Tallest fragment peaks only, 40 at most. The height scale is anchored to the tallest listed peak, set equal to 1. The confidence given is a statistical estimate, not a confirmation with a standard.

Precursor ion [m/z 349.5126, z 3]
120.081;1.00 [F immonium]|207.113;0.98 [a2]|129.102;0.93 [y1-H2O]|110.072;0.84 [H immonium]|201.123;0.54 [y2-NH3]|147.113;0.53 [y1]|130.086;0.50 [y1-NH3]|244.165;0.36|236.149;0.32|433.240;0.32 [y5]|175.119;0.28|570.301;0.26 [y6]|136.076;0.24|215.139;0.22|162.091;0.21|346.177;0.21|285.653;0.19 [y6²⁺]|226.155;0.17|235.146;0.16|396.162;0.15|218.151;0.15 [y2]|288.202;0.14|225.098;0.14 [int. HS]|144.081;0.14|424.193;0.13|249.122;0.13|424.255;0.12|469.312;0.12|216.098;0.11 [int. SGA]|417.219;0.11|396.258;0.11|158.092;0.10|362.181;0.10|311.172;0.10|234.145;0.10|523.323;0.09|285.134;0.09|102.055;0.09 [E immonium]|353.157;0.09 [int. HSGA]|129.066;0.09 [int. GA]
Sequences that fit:
1) SFEIHSGAAK (highly likely, 90%)
Mods: none | Calculated monoisotopic mass: 1045.5193 Da | Precursor error: -3.1 ppm | Explained intensity: 63% | Bonds covered: 4 of 9 | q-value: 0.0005 | Protein match: Oxysterol binding protein (NCU08578, Q7S021) | Observed mass: 1045.516 Da

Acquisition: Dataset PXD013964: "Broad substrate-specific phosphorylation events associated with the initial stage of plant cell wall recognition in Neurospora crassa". The sample analysed here came from Neurospora crassa. Sample details: strain: FGSC 2489; genotype: wild type; medium: Vogel's salts, pre-grown on 2% sucrose; treatment: glucomannodextrins; dose: 2 mM; time: 2 minute. Digestion was done with trypsin. Instrument | Q Exactive.